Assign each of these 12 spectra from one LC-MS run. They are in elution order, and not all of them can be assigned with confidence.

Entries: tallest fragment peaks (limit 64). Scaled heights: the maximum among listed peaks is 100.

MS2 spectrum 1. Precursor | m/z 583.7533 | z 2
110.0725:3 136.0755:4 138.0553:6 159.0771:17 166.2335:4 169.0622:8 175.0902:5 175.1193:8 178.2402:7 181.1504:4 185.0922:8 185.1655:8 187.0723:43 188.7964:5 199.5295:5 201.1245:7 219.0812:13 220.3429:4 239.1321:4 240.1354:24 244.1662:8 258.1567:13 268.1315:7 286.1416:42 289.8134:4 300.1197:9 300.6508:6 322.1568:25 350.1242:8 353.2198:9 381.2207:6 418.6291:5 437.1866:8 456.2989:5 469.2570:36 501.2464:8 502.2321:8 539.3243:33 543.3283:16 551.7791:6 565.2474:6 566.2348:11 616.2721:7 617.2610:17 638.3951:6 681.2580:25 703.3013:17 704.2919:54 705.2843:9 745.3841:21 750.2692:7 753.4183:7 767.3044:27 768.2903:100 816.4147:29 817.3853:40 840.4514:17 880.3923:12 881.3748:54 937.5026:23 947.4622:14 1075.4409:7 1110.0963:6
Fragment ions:
175.1193,y1
322.1568,y2
437.1866,y3
566.2348,y4
681.2580,y5
768.2903,y6
881.3748,y7
187.0723,b2
286.1416,b3
258.1567,y2-CH4SO
502.2321,y4-CH4SO
617.2610,y5-CH4SO
704.2919,y6-CH4SO
750.2692,y6-H2O
169.0622,b2-H2O
268.1315,b3-H2O
381.2207,b4-H2O
159.0771,a2
Top candidate: EGVLSDEN(+0.98)M(+15.99)R 0.99
Calculated monoisotopic mass: 1165.4921 Da
Backbone bonds with an ion: 8 of 9
Measured neutral mass: 1165.492 Da

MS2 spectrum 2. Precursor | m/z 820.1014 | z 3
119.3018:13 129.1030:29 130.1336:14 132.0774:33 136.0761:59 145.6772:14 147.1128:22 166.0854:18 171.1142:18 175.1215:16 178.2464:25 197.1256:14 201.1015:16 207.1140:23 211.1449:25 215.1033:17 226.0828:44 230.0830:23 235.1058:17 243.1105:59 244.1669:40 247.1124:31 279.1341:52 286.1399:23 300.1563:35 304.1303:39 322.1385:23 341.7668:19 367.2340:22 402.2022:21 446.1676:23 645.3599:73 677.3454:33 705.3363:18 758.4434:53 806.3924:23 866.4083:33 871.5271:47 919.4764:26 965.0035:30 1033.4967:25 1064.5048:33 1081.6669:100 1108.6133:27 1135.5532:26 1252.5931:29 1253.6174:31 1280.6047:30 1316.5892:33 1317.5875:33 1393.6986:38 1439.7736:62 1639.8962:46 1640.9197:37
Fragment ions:
147.1128,y1
244.1669,y2
645.3599,y6
758.4434,y7
871.5271,y8
1081.6669,y10
1439.7736,y13
1639.8962,y15
243.1105,b2
129.1030,y1-H2O
226.0828,b2-NH3
446.1676,b4-NH3
300.1563,int. GIE
402.2022,int. SEGK
136.0761,immonium Y
Top candidate: NQYGIEITVDDQPIIISEGKPK as its M+1 isotope 0.90
Calculated monoisotopic mass: 2456.2799 Da
Backbone bonds with an ion: 9 of 21
Measured neutral mass: 2457.282 Da (M+1 peak)

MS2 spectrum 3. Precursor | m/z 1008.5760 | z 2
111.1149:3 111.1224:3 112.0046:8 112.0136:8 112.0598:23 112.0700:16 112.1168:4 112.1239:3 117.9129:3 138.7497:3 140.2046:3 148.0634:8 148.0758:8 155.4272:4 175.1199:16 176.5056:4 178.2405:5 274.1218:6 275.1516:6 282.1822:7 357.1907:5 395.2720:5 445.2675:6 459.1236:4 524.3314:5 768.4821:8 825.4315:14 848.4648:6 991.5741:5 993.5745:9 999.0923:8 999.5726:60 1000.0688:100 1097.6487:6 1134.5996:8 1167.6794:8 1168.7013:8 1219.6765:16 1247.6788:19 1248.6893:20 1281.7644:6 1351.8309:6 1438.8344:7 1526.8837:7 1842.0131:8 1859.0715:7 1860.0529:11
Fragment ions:
175.1199,y1
768.4821,y7
1167.6794,y12
1351.8309,y14
1438.8344,y15
1859.0715,y19
848.4648,b8
1134.5996,b12
1247.6788,b13
357.1907,y3-NH3
1842.0131,y19-NH3
999.0923,parent-H2O++
999.5726,parent-NH3++
282.1822,int. IPA
1000.0688,parent-NH3++ iso1
1248.6893,b13 iso1
Top candidate: RYAVSSAIAASGIPALLQAR as its M+1 isotope 0.90
Calculated monoisotopic mass: 2014.1324 Da
Backbone bonds with an ion: 7 of 19
Measured neutral mass: 2015.137 Da (M+1 peak)

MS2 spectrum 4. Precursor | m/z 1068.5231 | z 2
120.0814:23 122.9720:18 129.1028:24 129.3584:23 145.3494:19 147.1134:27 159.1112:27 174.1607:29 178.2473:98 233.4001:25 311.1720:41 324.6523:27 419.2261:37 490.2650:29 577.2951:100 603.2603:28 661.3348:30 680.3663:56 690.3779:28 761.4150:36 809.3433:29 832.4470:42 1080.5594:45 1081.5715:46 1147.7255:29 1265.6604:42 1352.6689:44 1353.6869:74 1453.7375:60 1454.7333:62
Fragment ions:
147.1134,y1
419.2261,y4
490.2650,y5
577.2951,y6
690.3779,y7
761.4150,y8
832.4470,y9
1080.5594,y11
1265.6604,y14
1352.6689,y15
1453.7375,y16
129.1028,y1-H2O
159.1112,a2
120.0814,immonium F
1081.5715,y11 iso1
1454.7333,y16 iso1
Top candidate: SVFGSGFTSGGATFAALSANSAK as its M+1 isotope 0.99
Calculated monoisotopic mass: 2134.0331 Da
Backbone bonds with an ion: 11 of 22
Measured neutral mass: 2135.032 Da (M+1 peak)

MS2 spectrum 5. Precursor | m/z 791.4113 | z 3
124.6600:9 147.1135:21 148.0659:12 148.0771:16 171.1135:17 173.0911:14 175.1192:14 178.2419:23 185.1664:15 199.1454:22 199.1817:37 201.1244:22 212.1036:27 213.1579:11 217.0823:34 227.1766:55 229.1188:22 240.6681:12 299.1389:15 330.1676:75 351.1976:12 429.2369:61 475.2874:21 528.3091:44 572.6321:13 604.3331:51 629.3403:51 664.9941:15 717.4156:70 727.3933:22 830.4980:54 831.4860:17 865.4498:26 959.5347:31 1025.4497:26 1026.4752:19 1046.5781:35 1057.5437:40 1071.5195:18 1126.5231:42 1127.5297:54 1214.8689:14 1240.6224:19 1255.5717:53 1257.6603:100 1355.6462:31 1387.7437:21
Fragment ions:
147.1135,y1
475.2874,y5
604.3331,y6
717.4156,y7
830.4980,y8
959.5347,y9
1046.5781,y10
1257.6603,y12
629.3403,y12++
217.0823,b2
330.1676,b3
429.2369,b4
528.3091,b5
171.1135,int. VA
173.0911,int. AT
199.1454,int. VV
199.1817,int. II-CO
201.1244,int. DL-CO
212.1036,int. PN
227.1766,int. II
229.1188,int. DL
299.1389,int. PNS
Top candidate: TDLVVVATGEEPNSEIIEASGLK as its M+1 isotope 0.99
Calculated monoisotopic mass: 2370.2166 Da
Backbone bonds with an ion: 12 of 22
Measured neutral mass: 2371.212 Da (M+1 peak)

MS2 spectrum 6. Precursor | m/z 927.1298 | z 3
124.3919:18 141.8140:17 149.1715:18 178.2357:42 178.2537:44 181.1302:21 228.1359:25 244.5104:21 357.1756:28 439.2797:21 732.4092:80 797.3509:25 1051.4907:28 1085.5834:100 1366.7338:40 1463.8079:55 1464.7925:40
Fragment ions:
1085.5834,y9
1463.8079,y13
732.4092,y13++
228.1359,b2
357.1756,b3
Top candidate: LNELASMPEDQSPPALPLSFEHISR as its M+1 isotope 0.60
Measured neutral mass: 2778.368 Da (M+1 peak)

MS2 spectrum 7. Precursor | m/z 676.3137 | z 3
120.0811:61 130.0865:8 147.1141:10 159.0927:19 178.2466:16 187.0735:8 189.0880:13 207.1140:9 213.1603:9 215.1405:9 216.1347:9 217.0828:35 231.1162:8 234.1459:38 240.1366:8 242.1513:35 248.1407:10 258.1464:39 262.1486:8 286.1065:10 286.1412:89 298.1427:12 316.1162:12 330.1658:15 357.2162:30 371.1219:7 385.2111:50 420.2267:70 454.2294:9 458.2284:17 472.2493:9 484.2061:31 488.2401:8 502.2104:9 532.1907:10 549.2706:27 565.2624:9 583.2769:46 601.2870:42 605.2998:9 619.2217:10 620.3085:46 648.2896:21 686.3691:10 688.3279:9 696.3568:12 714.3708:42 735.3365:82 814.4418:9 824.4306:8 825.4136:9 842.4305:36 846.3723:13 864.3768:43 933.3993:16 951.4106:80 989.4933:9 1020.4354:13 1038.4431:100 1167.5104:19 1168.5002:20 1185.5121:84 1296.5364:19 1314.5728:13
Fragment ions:
147.1141,y1
234.1459,y2
420.2267,y3
549.2706,y4
620.3085,y5
735.3365,y6
864.3768,y7
951.4106,y8
1038.4431,y9
1185.5121,y10
286.1412,b3
385.2111,b4
601.2870,b6
714.3708,b7
842.4305,b8
989.4933,b9
130.0865,y1-NH3
216.1347,y2-H2O
846.3723,y7-H2O
933.3993,y8-H2O
1020.4354,y9-H2O
1167.5104,y10-H2O
1296.5364,y11-NH3
648.2896,y11-H2O++
454.2294,b5-H2O
583.2769,b6-H2O
696.3568,b7-H2O
258.1464,a3
357.2162,a4
187.0735,int. DA
189.0880,int. SE-CO
213.1603,int. LV
217.0828,int. SE
242.1513,int. IQ
316.1162,int. EDA
330.1658,int. SEI
458.2284,int. SEIQ
120.0811,immonium F
159.0927,immonium W
Top candidate: N(+0.98)GLVSEIQFSSEDAEWSK 0.98
Calculated monoisotopic mass: 2025.9167 Da
Backbone bonds with an ion: 14 of 17
Measured neutral mass: 2025.919 Da

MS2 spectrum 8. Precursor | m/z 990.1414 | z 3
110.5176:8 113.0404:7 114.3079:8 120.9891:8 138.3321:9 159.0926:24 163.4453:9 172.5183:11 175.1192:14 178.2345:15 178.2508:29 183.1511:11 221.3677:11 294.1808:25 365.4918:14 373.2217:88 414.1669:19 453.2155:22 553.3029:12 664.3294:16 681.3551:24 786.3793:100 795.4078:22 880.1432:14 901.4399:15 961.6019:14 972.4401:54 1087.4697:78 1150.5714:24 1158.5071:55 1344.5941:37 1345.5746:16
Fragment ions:
175.1192,y1
373.2217,y3
786.3793,y7
972.4401,y9
1087.4697,y10
1158.5071,y11
1344.5941,y12
795.4078,b8
453.2155,b5-NH3
414.1669,int. PSND
553.3029,int. PDLLN
681.3551,int. PDLLNQ
159.0926,immonium W
Top candidate: GQGINPDLLNQPITYWAN(+0.98)GEPSNDPTR 0.90
Calculated monoisotopic mass: 2967.3999 Da
Backbone bonds with an ion: 8 of 26
Measured neutral mass: 2967.402 Da

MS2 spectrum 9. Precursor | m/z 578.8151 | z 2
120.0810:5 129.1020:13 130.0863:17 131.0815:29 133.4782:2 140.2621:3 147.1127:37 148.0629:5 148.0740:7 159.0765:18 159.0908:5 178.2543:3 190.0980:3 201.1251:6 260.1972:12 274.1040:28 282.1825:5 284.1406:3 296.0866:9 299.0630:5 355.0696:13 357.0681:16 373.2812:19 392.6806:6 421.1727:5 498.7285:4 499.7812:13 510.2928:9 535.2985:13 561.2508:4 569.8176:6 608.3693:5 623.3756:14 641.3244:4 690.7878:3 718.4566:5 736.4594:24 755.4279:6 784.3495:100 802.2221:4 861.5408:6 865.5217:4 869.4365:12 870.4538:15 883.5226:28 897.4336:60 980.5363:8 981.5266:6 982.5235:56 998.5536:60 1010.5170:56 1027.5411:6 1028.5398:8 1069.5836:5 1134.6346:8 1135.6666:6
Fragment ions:
147.1127,y1
260.1972,y2
373.2812,y3
510.2928,y4
623.3756,y5
736.4594,y6
883.5226,y7
998.5536,y8
499.7812,y8++
1069.5836,y9
535.2985,y9++
159.0765,b2
274.1040,b3
421.1727,b4
784.3495,b7
897.4336,b8
1010.5170,b9
129.1020,y1-H2O
130.0863,y1-NH3
865.5217,y7-H2O
980.5363,y8-H2O
981.5266,y8-NH3
131.0815,a2
869.4365,a8
982.5235,a9
120.0810,immonium F
Top candidate: SADFLLDLLK, carrying a sodium ion in place of a proton (+21.982 Da) at an undetermined site 0.90
Measured neutral mass: 1155.616 Da

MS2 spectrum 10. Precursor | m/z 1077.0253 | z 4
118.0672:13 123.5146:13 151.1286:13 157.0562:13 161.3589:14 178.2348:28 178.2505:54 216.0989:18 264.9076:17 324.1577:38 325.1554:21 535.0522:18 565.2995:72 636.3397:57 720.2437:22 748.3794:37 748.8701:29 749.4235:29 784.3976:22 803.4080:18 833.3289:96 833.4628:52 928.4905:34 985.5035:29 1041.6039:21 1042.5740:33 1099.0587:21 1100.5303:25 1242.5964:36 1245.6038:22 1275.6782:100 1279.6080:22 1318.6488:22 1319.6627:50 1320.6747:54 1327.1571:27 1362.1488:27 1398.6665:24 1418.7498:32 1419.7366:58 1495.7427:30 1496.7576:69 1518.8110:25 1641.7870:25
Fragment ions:
833.4628,y7
1275.6782,y11
1641.7870,y14
1362.1488,y24++
833.3289,b7
324.1577,int. PPE
565.2995,int. PPELQ
636.3397,int. PPELQA
Top candidate: LDGC(+57.02)C(+57.02)QVPPELQALANDNDVQLLVHNDPTPFPTNNIFK as its M+1 isotope 0.55
Measured neutral mass: 4304.072 Da (M+1 peak)

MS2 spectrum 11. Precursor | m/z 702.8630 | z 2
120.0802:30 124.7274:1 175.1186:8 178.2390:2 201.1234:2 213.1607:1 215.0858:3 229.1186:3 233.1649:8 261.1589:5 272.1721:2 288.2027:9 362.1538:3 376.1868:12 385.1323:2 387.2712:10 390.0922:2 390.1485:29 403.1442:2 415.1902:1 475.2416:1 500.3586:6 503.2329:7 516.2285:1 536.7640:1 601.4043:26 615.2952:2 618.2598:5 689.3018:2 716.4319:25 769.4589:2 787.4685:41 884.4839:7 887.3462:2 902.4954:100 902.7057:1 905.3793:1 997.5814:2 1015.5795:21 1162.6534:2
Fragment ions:
175.1186,y1
288.2027,y2
387.2712,y3
500.3586,y4
601.4043,y5
716.4319,y6
787.4685,y7
902.4954,y8
1015.5795,y9
1162.6534,y10
390.1485,b3
503.2329,b4
618.2598,b5
689.3018,b6
905.3793,b8
769.4589,y7-H2O
884.4839,y8-H2O
215.0858,a2
362.1538,a3
475.2416,a4
201.1234,int. LD-CO
213.1607,int. LV
229.1186,int. LD
233.1649,int. FL-CO
261.1589,int. FL
376.1868,int. FLD
403.1442,int. DADT
120.0802,immonium F
Top candidate: C(+39.99)VFLDADTLVLR 0.75
Measured neutral mass: 1403.711 Da

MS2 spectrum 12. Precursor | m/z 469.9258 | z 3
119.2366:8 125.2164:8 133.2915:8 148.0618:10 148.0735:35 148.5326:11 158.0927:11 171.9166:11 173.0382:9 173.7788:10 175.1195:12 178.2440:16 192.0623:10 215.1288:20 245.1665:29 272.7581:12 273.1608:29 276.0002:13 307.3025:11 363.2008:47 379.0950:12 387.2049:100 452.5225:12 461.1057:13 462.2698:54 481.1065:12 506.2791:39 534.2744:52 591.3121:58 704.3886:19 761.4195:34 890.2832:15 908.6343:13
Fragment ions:
175.1195,y1
363.2008,y3
462.2698,y4
591.3121,y5
761.4195,y7
273.1608,b2
387.2049,b3
534.2744,b4
158.0927,y1-NH3
245.1665,a2
506.2791,a4
704.3886,parent++
Top candidate: (+26.02)-VFNFLGLEVSTR 0.90
Calculated monoisotopic mass: 1406.7558 Da
Backbone bonds with an ion: 8 of 11
Measured neutral mass: 1406.756 Da

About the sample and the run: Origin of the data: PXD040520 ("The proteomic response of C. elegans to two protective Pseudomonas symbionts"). The analysed material came from Caenorhabditis elegans. The sample: material: whole body; genotype: wild type; treatment: Pseudomonas lurida MYb11; time: 12 h post L4 (young adult); medium: peptone-free medium plates. Proteolysis was carried out with trypsin. Mass spectrometer Orbitrap Fusion Lumos, fragmentation HCD.